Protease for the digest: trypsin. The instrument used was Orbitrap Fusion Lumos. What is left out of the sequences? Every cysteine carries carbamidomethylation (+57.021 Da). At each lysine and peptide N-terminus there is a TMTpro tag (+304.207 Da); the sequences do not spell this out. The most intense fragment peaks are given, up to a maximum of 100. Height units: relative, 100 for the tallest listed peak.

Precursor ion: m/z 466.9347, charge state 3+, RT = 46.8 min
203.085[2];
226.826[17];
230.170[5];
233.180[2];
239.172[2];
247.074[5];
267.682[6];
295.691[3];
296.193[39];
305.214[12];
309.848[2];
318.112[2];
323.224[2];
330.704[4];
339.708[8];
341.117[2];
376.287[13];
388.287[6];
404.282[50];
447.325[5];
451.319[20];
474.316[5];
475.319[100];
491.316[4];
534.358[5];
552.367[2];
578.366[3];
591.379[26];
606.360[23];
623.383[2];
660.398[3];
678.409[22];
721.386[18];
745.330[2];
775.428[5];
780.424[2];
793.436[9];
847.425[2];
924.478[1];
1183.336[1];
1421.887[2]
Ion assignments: {"451.319": "y1+ +K", "534.358": "y2+ +T(-h2o)", "267.682": "y2++", "591.379": "y3+ +G", "296.193": "y3++", "678.409": "y4+ +S", "339.708": "y4++", "793.436": "y5+ +D", "924.478": "y6+ +M", "404.282": "b1+ +V", "475.319": "b2+ +A", "606.360": "b3+ +M", "721.386": "b4+ +D", "660.398": "y4-H2O+", "330.704": "y4-H2O++", "775.428": "y5-H2O+", "847.425": "b6-H2O+", "376.287": "a1+", "447.325": "a2+", "578.366": "a3+", "203.085": "AM internal", "247.074": "MD internal", "318.112": "AMD internal", "305.214": "cleaved tag"}
Candidates, best first:
* VAMDSGT(-h2o)K [80%]
* VAMDS(-h2o)GTK [5%]
Protein: Prepilin-type N-terminal cleavage/methylation domain-containing protein (Bd2725, Q6MJP5)
Protein positions: 40-47
Measured neutral mass: 1397.782 Da